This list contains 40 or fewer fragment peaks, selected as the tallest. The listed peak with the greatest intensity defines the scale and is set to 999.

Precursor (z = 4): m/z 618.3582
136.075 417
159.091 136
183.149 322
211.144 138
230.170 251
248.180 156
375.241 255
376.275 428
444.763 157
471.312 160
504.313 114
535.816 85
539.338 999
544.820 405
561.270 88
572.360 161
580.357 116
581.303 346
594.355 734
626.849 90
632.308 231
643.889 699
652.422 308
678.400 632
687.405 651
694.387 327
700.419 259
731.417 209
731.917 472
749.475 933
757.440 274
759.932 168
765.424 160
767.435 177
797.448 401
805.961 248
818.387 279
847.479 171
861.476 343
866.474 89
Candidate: [+229.1629]-EGK[+229.1629]DVTVVSYGQPLYK[+229.1629]
Match probability: 99%
Competing matches: nothing close
PTMs: a TMT 6/10/11-plex tag on the N-terminus, a TMT 6/10/11-plex tag on K3 and a TMT 6/10/11-plex tag on K16
Bond coverage: 10 of 15
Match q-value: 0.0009
From protein: 2-oxoisovalerate dehydrogenase subunit beta, mitochondrial (CTHT_0041430, P9WF02)
Location: 284-299
Taxon: Chaetomium thermophilum
Precursor neutral mass: 2469.404 Da
Fragment matches: y1+ at 376.275 | y2+ at 539.338 | y3+ at 652.422 | y4+ at 749.475 | y4++ at 375.241 | b4++ at 444.763 | b6++ at 544.820 | b7++ at 594.355 | b8++ at 643.889 | b9++ at 687.405 | b11++ at 797.448 | b12++ at 861.476 | b6-H2O++ at 535.816 | b9-H2O++ at 678.400 | b10-H2O++ at 759.932 | PL-CO internal at 183.149 | PL internal at 211.144 | K[+229.1629]DV internal at 572.360 | Y immonium at 136.075 | cleaved tag at 230.170

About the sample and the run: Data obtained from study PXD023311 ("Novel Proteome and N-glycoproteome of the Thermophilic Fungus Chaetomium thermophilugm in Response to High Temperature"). Sample species: Thermochaetoides thermophila. The sample: strain: CGMCC 3.17990; material: mycelium; medium: CCM medium; time: 3 days growth; temperature: 30, 50 and 55 °C mixed in one TMT set; fraction: 9. Enzyme: trypsin. Precursors were fragmented using HCD; instrument: Q Exactive Plus.